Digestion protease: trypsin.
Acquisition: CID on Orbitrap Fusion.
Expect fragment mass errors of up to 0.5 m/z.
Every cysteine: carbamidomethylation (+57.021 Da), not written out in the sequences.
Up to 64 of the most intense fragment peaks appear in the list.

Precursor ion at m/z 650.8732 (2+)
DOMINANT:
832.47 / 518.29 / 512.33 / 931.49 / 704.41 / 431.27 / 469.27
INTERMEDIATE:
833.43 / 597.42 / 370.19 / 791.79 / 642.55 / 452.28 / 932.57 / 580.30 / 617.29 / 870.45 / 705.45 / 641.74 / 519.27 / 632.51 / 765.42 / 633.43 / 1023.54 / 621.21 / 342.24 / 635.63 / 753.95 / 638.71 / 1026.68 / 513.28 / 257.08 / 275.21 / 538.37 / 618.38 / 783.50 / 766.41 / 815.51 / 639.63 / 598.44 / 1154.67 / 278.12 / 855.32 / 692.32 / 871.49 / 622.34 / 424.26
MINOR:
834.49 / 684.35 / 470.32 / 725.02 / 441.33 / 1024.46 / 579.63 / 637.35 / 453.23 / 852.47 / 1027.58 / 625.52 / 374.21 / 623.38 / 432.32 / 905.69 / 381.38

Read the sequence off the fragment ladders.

Converting the precursor at m/z 650.8732 (2+) to neutral mass gives 1299.732 Da.

The y series is read from the C-terminus and starts from water plus a proton (19.018):
y2 275.21: +256.19 = a gap consistent with K/Q + K/Q
y3 374.21: +99.00 = V
y4 431.27: +57.06 = G
y5 518.29: +87.02 = S
y6 617.29: +99.00 = V
y7 704.41: +87.12 = S
y8 832.47: +128.06 = K/Q
y9 931.49: +99.02 = V
Final y -> MH+: 369.25 = a gap that this step does not resolve

Take a proton (1.007) as the start and read the b series from the N-terminus:
b? 257.08: +256.07 = a gap consistent with K/Q + K/Q
b? 370.19: +113.11 = L/I
b? 469.27: +99.08 = V
b? 597.42: +128.15 = K/Q
b? 684.35: +86.93 = S
b? 783.50: +99.15 = V
b? 870.45: +86.95 = S
b? 1154.67: +284.22 = tentatively F + H, or H + M(+15.99), or K/Q + R, order unknown
Difference between MH+ less water and the last b ion: 128.06 = K/Q

From b 1154.67, y 275.21 and the neutral mass: 128.13 = K/Q

The steps fix <gap 256.07>LV(K/Q)SVSGV(K/Q)(K/Q), where a mass stands for residues that they leave open. Mass does not tell L from I, so L stands for either.

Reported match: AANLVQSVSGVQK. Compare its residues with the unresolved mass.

AAN accounts for the 256.07 gap (calc. 256.117).
The whole peptide comes to 1299.715 Da, against 1299.732 measured.

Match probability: 0.99
Peak annotations:
257.08 → b3
275.21 → y2
342.24 → a4
370.19 → b4
374.21 → y3
431.27 → y4
432.32 → y4 iso1
441.33 → a5
452.28 → b5-NH3
453.23 → b5-NH3 iso1
469.27 → b5
470.32 → b5 iso1
518.29 → y5
519.27 → y5 iso1
597.42 → b6
598.44 → b6 iso1
617.29 → y6
641.74 → precursor-H2O^2
684.35 → b7
704.41 → y7
705.45 → y7 iso1
765.42 → b8-H2O
783.50 → b8
832.47 → y8
833.43 → y8 iso1
852.47 → b9-H2O
870.45 → b9
871.49 → b9 iso1
931.49 → y9
932.57 → y9 iso1
1026.68 → b11 or y10-H2O
1154.67 → b12